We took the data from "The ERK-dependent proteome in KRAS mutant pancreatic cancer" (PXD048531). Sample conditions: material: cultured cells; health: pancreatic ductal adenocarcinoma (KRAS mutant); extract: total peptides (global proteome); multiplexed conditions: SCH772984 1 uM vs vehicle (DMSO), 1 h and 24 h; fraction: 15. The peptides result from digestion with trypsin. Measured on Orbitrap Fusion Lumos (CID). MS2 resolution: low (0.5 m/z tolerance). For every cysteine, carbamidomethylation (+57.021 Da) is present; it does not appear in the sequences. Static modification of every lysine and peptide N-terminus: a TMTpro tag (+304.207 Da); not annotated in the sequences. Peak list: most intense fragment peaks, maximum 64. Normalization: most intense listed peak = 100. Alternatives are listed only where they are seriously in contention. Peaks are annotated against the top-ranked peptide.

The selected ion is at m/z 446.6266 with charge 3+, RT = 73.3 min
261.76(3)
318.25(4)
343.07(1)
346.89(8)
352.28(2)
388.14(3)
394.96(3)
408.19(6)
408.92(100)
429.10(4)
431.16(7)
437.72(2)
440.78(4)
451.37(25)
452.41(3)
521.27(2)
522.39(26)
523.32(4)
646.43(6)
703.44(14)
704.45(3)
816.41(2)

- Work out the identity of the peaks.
  261.76: y2^2
318.25: y3^2
346.89: y4^2
352.28: b4^2
408.92: b5^2
440.78: precursor-H2O^3
451.37: y1
452.41: y1 iso1
522.39: y2
523.32: y2 iso1
646.43: b3
703.44: b4
704.45: b4 iso1
816.41: b5

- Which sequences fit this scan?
  DLIGIAK
Est. probability: 98%
Lower-ranked matches: none

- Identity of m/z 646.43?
  mz=646.43; ion=b3; description=the first 3 residues (DLI), charge 1+